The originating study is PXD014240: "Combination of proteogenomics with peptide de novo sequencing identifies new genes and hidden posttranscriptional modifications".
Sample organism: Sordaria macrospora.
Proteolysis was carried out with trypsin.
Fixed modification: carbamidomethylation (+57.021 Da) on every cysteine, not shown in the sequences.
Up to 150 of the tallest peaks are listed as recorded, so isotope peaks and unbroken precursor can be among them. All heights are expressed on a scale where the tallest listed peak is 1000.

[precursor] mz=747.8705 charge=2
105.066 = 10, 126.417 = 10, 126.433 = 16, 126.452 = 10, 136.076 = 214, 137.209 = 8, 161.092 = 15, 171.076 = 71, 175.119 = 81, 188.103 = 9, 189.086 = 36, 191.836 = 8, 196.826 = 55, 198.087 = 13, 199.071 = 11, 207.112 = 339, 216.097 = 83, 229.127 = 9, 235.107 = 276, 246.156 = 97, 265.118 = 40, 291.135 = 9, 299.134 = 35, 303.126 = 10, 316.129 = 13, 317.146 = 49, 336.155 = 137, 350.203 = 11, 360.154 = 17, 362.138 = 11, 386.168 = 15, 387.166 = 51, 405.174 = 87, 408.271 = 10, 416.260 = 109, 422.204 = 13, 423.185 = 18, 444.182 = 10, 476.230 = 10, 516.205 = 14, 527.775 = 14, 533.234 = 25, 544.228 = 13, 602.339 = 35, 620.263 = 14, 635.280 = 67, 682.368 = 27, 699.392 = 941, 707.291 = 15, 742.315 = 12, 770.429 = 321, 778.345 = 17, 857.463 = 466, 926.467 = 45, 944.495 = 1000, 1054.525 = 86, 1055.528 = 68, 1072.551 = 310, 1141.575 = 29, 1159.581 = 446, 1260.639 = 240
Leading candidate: AYTSQSSAPWGLAR
Certainty: 99%
Modified residues: none
Chemical formula: C66H99N19O21
Error: +0.1 ppm
Share of listed intensity explained: 90%
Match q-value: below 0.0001
Specificity: one end was not made by the enzyme
Order not fixed by the main ion series: A1-Y2, G11-L12
Labelled peaks: y1 at 175.119 | y2 at 246.156 | y4 at 416.260 | y5 at 602.339 | y6 at 699.392 | y7 at 770.429 | y8 at 857.463 | y9 at 944.495 | y10 at 1072.551 | y11 at 1159.581 | y12 at 1260.639 | b2 at 235.107 | b3 at 336.155 | b4 at 423.185 | y2-NH3 at 229.127 | y6-NH3 at 682.368 | y10-H2O++ at 527.775 | y11-H2O at 1141.575 | b4-H2O at 405.174 | b5-H2O at 533.234 | b6-H2O at 620.263 | a2 at 207.112 | TS-CO internal at 161.092 | TS-H2O internal at 171.076 | SQ-CO internal at 188.103 | TS internal at 189.086 | SQ-H2O internal at 198.087 | SQ internal at 216.097 | YT internal at 265.118 | TSQ-H2O internal at 299.134 | TSQ internal at 317.146 | Imm-Y at 136.076